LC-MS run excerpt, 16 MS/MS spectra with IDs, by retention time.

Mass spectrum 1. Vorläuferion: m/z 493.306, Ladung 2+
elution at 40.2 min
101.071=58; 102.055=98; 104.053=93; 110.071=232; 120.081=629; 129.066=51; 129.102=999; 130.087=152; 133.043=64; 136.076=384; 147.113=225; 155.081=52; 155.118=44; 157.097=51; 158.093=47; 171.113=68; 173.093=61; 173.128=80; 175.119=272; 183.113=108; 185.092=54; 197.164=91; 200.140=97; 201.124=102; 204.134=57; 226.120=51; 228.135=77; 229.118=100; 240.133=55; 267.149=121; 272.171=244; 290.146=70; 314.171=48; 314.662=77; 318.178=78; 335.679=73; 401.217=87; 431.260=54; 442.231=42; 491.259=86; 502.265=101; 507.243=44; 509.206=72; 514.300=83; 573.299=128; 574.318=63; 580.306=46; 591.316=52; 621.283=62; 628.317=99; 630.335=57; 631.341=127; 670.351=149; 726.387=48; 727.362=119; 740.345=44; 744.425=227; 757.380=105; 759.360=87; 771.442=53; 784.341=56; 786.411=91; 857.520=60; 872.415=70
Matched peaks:
- y1-H2O, 129.102
- y7, 744.425
- y1, 147.113
- y1-NH3, 130.087
- y6, 631.341
- E immonium, 102.055
- y3, 318.178
- y2, 204.134
- y4, 431.260
Sequence: KIIAELNGK
ID confidence: 0.90
Mods: none
Probably co-isolated: LDSPATPER (2+), giving y1 175.119, b2 229.118, y3 401.217, y4 502.265, y5 573.299, y6 670.351, y7 757.380, y8 872.415

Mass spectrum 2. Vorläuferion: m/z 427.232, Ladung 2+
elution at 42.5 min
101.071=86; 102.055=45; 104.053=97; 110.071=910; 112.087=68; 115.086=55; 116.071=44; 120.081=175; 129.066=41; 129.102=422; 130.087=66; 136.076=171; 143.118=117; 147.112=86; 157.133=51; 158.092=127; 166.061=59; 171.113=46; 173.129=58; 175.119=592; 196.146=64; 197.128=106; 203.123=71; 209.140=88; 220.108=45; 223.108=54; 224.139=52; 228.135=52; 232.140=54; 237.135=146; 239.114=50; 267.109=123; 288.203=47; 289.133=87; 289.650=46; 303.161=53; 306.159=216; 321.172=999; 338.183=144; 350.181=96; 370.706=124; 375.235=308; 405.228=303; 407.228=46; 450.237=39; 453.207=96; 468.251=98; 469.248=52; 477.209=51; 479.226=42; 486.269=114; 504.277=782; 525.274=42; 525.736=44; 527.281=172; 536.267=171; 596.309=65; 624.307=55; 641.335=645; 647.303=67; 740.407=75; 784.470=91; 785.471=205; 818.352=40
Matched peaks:
- y5^2, 321.172
- H immonium, 110.071
- y4, 504.277
- y5, 641.335
- y1, 175.119
- y3, 375.235
- int(VH), 237.135
- y1-NH3, 158.092
- y6^2, 370.706
- int(HE), 267.109
- y4-H2O, 486.269
- int(VHES), 453.207
- b3, 350.181
- int(VH-CO), 209.140
- y6, 740.407
- R-NH3 immonium, 112.087
- y5-NH3, 624.307
- int(HE-CO), 239.114
- y2, 288.203
- E immonium, 102.055
- b4, 479.226
Sequence: (+42.01)-AVHESLR
ID confidence: 0.99
Mods: acetylation on the N-terminus

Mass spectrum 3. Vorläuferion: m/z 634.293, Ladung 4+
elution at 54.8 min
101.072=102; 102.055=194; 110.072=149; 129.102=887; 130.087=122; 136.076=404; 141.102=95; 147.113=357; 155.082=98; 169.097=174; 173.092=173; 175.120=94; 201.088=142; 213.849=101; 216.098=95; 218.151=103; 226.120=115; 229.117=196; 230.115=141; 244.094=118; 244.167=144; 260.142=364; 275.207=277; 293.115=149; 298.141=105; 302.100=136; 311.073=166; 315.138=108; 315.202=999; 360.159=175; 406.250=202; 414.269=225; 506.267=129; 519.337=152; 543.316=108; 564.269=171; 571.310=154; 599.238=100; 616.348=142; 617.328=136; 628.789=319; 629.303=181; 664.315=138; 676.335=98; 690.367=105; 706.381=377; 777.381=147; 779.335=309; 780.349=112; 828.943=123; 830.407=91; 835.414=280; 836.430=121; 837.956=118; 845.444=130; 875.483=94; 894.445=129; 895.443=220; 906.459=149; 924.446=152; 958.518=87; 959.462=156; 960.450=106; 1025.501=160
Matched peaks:
- y3, 315.202
- y1-H2O, 129.102
- Y immonium, 136.076
- y6, 706.381
- y1, 147.113
- b12^2, 628.789
- b15^2, 779.335
- y7, 835.414
- y4, 414.269
- E immonium, 102.055
- b3^2, 173.092
- b11^2, 564.269
- y8, 906.459
- b13^2, 664.315
- int(GDE), 302.100
- y1-NH3, 130.087
- int(AGD), 244.094
- y5, 543.316
- y9-NH3, 960.450
- int(EPA), 298.141
- y2, 218.151
- b8, 830.407
Sequence: KTDKNAGDEPAEADDAAEYEVPAK
ID confidence: 0.99
Mods: none

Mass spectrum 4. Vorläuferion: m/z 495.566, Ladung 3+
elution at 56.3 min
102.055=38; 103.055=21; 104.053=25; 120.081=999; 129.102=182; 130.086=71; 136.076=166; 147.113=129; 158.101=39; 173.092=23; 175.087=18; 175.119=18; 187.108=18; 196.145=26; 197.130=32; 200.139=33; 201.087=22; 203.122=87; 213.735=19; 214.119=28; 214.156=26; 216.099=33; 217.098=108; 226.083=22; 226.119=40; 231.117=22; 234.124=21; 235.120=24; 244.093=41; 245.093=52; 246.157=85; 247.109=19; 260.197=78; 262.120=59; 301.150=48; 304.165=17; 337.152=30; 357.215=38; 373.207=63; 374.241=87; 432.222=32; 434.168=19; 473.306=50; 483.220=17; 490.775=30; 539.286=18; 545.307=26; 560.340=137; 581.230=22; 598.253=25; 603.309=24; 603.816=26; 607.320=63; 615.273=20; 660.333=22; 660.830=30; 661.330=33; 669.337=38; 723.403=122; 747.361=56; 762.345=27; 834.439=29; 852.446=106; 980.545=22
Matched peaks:
- F immonium, 120.081
- y1-H2O, 129.102
- y1, 147.113
- a2, 203.122
- y1-NH3, 130.086
- y3, 373.207
- y5, 607.320
- E immonium, 102.055
- M immonium, 104.053
- b2, 231.117
- y3^2, 187.108
- y5^2, 304.165
Sequence: MVAEFNADPHPEK
ID confidence: 0.90
Mods: none

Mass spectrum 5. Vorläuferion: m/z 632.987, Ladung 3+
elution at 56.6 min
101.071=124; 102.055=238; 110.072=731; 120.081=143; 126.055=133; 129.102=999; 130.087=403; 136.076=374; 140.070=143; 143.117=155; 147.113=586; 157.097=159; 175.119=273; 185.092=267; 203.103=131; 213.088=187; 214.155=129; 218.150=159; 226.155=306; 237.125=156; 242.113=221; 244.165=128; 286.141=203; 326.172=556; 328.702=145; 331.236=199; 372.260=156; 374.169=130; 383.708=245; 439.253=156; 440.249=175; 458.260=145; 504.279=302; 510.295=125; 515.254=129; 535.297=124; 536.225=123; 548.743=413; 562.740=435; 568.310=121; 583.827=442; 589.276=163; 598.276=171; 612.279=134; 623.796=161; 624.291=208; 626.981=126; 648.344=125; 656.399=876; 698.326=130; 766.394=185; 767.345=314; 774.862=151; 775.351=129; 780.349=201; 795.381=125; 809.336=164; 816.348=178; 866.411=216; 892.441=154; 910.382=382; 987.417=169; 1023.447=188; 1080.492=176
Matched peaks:
- y1-H2O, 129.102
- y6, 656.399
- H immonium, 110.072
- y1, 147.113
- int(PLD), 326.172
- b9-H2O^2, 562.740
- y1-NH3, 130.087
- a1, 102.055
- y3, 331.236
- b2-H2O, 213.088
- b8-H2O, 987.417
- y2, 218.150
- int(PLDL), 439.253
- b13-H2O^2, 774.862
- y6^2, 328.702
- b10-H2O^2, 612.279
- a2, 203.103
- parent-H2O^3, 626.981
- y11^2, 648.344
- int(PLDLA), 510.295
Sequence: ETEELHHEHVPLDLAK
ID confidence: 0.90
Mods: none

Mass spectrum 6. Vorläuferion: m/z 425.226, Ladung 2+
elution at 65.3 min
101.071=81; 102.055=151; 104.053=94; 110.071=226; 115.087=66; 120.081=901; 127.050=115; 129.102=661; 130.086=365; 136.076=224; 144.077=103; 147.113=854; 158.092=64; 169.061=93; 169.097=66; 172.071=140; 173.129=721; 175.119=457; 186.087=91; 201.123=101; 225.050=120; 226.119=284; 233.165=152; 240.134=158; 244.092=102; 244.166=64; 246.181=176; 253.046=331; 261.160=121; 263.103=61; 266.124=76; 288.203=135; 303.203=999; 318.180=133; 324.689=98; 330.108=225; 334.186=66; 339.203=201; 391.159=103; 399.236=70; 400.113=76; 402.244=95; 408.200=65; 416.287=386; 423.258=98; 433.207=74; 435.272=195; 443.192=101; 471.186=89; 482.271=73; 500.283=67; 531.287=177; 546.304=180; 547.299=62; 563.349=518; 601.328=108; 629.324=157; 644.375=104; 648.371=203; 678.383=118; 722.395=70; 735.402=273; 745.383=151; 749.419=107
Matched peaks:
- y3, 303.203
- F immonium, 120.081
- y1, 147.113
- y1-H2O, 129.102
- y5, 563.349
- y4, 416.287
- y1-NH3, 130.086
- y7, 735.402
- y2, 246.181
- b2, 172.071
- int(FLG), 318.180
- y6, 678.383
- a2, 144.077
- int(GDFL), 433.207
Sequence: NGDFLGVK
ID confidence: 0.99
Mods: none

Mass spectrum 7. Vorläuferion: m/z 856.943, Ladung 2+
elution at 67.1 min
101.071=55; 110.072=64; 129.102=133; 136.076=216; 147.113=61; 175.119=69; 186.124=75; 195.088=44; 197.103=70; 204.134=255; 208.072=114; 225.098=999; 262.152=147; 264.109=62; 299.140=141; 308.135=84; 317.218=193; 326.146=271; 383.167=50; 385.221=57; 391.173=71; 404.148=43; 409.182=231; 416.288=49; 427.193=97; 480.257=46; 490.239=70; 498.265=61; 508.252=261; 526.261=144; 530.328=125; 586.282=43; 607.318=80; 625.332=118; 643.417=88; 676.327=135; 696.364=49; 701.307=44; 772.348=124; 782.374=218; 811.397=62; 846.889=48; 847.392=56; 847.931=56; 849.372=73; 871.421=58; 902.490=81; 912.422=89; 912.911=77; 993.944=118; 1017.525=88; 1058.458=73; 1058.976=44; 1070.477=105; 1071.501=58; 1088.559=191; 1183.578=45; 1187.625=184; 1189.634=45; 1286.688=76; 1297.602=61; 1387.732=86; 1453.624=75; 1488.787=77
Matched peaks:
- b2, 225.098
- b3, 326.146
- b5-H2O, 508.252
- y2, 204.134
- b4-H2O, 409.182
- y3, 317.218
- y11, 1088.559
- y12, 1187.625
- b5, 526.261
- y1-H2O, 129.102
- y5, 530.328
- b6, 625.332
- b11, 1070.477
- b4, 427.193
- y6, 643.417
- y10, 1017.525
- y14, 1387.732
- b3-H2O, 308.135
- y9, 902.490
- b6-H2O, 607.318
- y15, 1488.787
- y13, 1286.688
- y2-H2O, 186.124
- a2, 197.103
- H immonium, 110.072
- b8, 811.397
- b13, 1297.602
- y1, 147.113
- a5, 498.265
- parent-H2O^2, 847.931
- b7, 696.364
- y4, 416.288
Sequence: SHTTVVADSGDINVIGK
ID confidence: 0.99
Mods: none

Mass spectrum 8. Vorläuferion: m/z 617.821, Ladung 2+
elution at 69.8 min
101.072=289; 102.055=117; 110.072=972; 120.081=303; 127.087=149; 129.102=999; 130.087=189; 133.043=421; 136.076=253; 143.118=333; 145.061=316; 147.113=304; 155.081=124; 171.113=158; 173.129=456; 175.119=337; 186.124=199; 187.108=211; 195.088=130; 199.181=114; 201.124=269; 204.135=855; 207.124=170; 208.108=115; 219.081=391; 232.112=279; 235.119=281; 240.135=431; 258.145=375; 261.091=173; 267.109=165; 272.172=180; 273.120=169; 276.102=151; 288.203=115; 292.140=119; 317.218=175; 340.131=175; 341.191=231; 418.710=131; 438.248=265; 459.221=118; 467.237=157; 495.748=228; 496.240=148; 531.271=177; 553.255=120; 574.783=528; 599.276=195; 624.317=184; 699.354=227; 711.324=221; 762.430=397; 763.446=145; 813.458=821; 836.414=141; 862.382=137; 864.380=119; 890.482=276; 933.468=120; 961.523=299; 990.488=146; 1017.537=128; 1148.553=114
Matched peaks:
- y1-H2O, 129.102
- y2, 204.135
- b2, 240.135
- y1, 147.113
- Q immonium, 101.072
- Y immonium, 136.076
- y2-NH3, 187.108
- y2-H2O, 186.124
- y1-NH3, 130.087
- y3, 317.218
- E immonium, 102.055
Sequence: (-17.03)-QKADESYLIGK
ID confidence: 0.90
Mods: cyclisation to pyroglutamate on the N-terminus

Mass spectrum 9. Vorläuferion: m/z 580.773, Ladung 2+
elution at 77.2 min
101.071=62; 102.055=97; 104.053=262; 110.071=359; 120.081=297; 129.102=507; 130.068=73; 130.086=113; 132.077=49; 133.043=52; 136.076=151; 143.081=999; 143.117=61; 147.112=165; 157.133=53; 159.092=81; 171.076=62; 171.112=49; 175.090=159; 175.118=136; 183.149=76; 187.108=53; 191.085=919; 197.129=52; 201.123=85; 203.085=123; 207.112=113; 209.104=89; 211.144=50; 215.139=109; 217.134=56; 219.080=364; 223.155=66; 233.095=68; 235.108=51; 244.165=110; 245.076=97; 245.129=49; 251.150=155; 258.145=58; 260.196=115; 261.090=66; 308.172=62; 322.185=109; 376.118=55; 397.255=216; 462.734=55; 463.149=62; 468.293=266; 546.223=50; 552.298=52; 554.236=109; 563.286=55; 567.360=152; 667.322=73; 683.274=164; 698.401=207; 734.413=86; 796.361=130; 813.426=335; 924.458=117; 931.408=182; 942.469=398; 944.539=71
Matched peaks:
- a2, 191.085
- y1-H2O, 129.102
- y8, 942.469
- b2, 219.080
- H immonium, 110.071
- y7, 813.426
- y4, 468.293
- M immonium, 104.053
- y3, 397.255
- y6, 698.401
- y1, 147.112
- int(HL), 251.150
- y5, 567.360
- y8-H2O, 924.458
- y2, 260.196
- y1-NH3, 130.086
- int(AHL), 322.185
- int(ED), 245.076
- E immonium, 102.055
- int(AH), 209.104
- int(ME-CO), 233.095
- int(HL-CO), 223.155
- int(ME), 261.090
- b4, 463.149
- int(VAH), 308.172
- int(VA-CO), 143.117
- y8-H2O^2, 462.734
- int(MED), 376.118
- int(VA), 171.112
Sequence: SMEDMVAHLK
ID confidence: 0.99
Mods: none

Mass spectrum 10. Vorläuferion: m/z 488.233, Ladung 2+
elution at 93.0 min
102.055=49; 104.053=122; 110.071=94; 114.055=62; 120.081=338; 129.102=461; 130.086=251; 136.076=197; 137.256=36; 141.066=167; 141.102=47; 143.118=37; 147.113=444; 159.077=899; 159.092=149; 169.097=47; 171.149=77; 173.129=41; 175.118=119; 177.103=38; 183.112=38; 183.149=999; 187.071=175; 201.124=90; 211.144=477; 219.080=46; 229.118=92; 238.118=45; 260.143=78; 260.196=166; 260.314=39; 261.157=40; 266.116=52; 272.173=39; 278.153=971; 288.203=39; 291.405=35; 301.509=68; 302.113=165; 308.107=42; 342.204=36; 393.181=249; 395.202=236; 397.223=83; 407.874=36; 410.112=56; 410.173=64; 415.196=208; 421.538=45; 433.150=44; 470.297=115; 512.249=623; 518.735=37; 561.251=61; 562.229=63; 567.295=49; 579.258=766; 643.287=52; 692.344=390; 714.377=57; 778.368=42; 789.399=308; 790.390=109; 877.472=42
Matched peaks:
- int(PI-CO), 183.149
- y2, 278.153
- a2, 159.077
- y4, 579.258
- int(PIWD), 512.249
- int(PI), 211.144
- y1-H2O, 129.102
- y1, 147.113
- y5, 692.344
- y6, 789.399
- y1-NH3, 130.086
- y3, 393.181
- y6^2, 395.202
- int(IWD), 415.196
- b2, 187.071
- int(WD), 302.113
- W immonium, 159.092
- M immonium, 104.053
- int(PIW), 397.223
- y2-H2O, 260.143
- y4-NH3, 562.229
- y4-H2O, 561.251
- b3-H2O, 266.116
- int(PIWDM), 643.287
- int(AP-CO), 141.102
- int(AP), 169.097
Sequence: DAPIWDMK
ID confidence: 0.99
Mods: none

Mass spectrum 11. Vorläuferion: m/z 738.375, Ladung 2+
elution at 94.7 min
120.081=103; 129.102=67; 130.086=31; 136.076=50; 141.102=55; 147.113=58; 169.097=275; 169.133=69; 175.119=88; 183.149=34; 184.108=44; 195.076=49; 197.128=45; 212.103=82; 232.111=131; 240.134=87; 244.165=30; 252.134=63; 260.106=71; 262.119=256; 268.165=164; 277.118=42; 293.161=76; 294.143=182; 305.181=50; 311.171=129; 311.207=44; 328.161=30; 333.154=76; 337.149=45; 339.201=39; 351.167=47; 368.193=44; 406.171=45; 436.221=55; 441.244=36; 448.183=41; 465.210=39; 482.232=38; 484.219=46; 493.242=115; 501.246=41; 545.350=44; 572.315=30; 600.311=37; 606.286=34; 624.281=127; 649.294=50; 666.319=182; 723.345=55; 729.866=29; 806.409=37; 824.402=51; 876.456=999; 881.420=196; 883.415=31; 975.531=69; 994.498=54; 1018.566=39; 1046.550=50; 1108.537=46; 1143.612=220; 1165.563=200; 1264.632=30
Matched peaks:
- y12, 1165.563
- y9, 881.420
- b3-NH3, 294.143
- b3, 311.171
- y6, 624.281
- y5, 493.242
- b2, 212.103
- b3-H2O, 293.161
- y1-H2O, 129.102
- y1, 147.113
- y4, 436.221
- y7, 723.345
- y10, 994.498
- y8, 824.402
- y3, 305.181
- b2-NH3, 195.076
- b4-NH3, 351.167
- y11, 1108.537
- b4, 368.193
- a2, 184.108
- b5-NH3, 465.210
- b5, 482.232
- y1-NH3, 130.086
- y13, 1264.632
- parent-NH3^2, 729.866
Sequence: NPVGNLGTVMGMGTK
ID confidence: 0.90
Mods: none

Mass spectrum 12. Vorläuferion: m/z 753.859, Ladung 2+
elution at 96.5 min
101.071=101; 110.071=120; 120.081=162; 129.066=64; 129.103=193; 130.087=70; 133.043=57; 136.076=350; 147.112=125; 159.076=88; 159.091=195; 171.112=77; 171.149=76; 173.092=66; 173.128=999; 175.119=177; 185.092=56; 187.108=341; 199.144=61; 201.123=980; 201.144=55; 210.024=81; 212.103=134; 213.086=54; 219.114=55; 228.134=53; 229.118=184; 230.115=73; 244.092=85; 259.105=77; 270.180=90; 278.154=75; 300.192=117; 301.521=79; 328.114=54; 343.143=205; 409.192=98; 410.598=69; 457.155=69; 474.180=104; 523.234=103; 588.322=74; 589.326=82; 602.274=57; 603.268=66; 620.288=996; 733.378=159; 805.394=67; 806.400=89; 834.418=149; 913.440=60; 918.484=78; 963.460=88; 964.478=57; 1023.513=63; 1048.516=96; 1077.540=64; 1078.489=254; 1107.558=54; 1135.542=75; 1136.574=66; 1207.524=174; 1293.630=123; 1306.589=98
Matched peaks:
- a2, 173.128
- y5, 620.288
- b2, 201.123
- y9, 1078.489
- int(PNM), 343.143
- y1-H2O, 129.103
- int(VE), 229.118
- y10, 1207.524
- y6, 733.378
- y7, 834.418
- int(PN), 212.103
- y1, 147.112
- b3, 300.192
- int(PNMM), 474.180
- y4, 523.234
- y3, 409.192
- y11, 1306.589
- y8, 963.460
- y2, 278.154
- y1-NH3, 130.087
- y5-NH3, 603.268
Sequence: SIVEDETLPNMMK
ID confidence: 0.99
Mods: none

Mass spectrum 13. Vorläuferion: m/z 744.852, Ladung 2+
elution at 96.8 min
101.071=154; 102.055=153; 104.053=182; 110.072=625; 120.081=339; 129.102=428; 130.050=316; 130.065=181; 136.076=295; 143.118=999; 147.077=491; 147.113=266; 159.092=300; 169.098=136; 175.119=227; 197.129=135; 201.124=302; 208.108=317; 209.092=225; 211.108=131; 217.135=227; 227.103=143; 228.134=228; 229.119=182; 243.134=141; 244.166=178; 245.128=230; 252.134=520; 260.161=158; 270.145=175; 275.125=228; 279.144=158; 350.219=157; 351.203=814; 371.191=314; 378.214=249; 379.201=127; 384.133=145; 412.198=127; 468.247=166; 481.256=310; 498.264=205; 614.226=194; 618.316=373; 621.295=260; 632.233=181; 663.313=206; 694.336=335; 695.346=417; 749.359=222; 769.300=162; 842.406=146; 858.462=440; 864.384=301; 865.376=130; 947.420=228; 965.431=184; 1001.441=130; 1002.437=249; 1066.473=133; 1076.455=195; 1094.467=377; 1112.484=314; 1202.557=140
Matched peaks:
- a2, 147.077
- y1-H2O, 129.102
- F immonium, 120.081
- y6, 694.336
- b4-H2O, 371.191
- Y immonium, 136.076
- y1, 147.113
- b3-H2O, 270.145
- y4, 468.247
- a3, 260.161
- E immonium, 102.055
- y8, 1001.441
- y7-H2O^2, 412.198
Sequence: SSLTVC(+57.02)FPEYTGK
ID confidence: 0.90
Mods: carbamidomethylation on C6

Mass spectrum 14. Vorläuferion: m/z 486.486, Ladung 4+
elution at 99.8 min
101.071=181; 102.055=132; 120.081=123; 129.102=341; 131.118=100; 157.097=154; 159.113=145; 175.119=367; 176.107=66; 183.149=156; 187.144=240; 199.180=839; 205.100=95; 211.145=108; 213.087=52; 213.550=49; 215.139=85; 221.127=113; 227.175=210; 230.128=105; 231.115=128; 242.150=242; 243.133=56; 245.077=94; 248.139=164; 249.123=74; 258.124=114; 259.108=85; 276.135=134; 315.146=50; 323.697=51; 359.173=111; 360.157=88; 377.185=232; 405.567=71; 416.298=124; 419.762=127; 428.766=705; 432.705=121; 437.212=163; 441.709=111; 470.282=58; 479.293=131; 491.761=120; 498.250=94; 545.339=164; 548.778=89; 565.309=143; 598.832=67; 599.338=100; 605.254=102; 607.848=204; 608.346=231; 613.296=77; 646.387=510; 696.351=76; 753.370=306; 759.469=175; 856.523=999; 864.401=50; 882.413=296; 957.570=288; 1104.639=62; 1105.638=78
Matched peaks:
- y1, 175.119
- y6, 753.370
- y7, 882.413
- y6^2, 377.185
- y3, 437.212
- y4, 565.309
- E immonium, 102.055
- F immonium, 120.081
- y7-H2O^2, 432.705
- y7^2, 441.709
- b5, 605.254
- a2, 205.100
- y8^2, 498.250
- y9^2, 548.778
- y10^2, 613.296
- y5, 696.351
- y7-H2O, 864.401
Sequence: TMKDELETIEGMKFDR
ID confidence: 0.99
Mods: none

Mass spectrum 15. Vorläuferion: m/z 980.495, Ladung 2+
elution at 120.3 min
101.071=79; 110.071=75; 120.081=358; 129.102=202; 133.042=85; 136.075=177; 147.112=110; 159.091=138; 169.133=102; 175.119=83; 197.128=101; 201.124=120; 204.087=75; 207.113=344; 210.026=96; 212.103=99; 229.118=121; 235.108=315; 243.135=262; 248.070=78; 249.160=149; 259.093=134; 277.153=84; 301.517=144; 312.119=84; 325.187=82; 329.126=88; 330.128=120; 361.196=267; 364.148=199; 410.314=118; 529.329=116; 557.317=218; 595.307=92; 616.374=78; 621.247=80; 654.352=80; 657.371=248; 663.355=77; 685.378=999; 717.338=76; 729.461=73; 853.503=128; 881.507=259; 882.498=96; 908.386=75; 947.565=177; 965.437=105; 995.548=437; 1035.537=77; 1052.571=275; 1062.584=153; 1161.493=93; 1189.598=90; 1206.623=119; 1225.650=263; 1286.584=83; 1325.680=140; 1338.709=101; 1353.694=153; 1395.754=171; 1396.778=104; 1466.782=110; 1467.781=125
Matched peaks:
- b6, 685.378
- b9, 995.548
- F immonium, 120.081
- b10, 1052.571
- b3, 361.196
- y2-H2O, 243.135
- b8, 881.507
- b5, 557.317
- b13, 1353.694
- a8, 853.503
- b12, 1206.623
- y9, 965.437
- int(GPG), 212.103
- b12-NH3^2, 595.307
- b12-NH3, 1189.598
- C(cam) immonium, 133.042
- int(PVQ), 325.187
- Q immonium, 101.071
- b10-NH3, 1035.537
Sequence: RGFPVQPVNGPGFC(+57.02)SVEL
ID confidence: 0.90
Mods: carbamidomethylation on C14

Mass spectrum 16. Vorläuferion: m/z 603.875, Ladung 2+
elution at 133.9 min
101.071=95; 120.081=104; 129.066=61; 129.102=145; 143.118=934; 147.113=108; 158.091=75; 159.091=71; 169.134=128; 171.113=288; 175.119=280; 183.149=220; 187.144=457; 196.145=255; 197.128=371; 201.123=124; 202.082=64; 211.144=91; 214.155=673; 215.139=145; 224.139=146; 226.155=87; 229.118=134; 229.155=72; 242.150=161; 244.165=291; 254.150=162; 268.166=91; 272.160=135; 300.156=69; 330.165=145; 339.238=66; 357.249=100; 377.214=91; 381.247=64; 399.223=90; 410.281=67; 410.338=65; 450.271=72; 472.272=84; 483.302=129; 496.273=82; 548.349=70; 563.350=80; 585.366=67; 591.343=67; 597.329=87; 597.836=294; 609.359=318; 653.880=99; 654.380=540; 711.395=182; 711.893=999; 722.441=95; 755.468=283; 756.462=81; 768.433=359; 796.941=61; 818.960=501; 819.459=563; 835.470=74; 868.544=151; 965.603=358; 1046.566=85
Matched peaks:
- a2, 214.155
- y9, 965.603
- int(PLGLLD), 609.359
- y2, 244.165
- y7, 755.468
- b2, 242.150
- y8, 868.544
- b2-H2O, 224.139
- y1-H2O, 129.102
- y9^2, 483.302
- y1, 147.113
- y3, 357.249
- a1, 101.071
- int(PLG), 268.166
- int(GLLD), 399.223
- y2-H2O, 226.155
- y4, 472.272
- y5, 585.366
- y3-H2O, 339.238
- int(LPLG), 381.247
Sequence: QLPLGLLDLPK
ID confidence: 0.99
Mods: none

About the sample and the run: Sample: Dreissena rostriformis bugensis. Sample conditions: material: digestive gland. Proteins were subjected to digestion with trypsin. Instrument of acquisition: Q Exactive HF-X.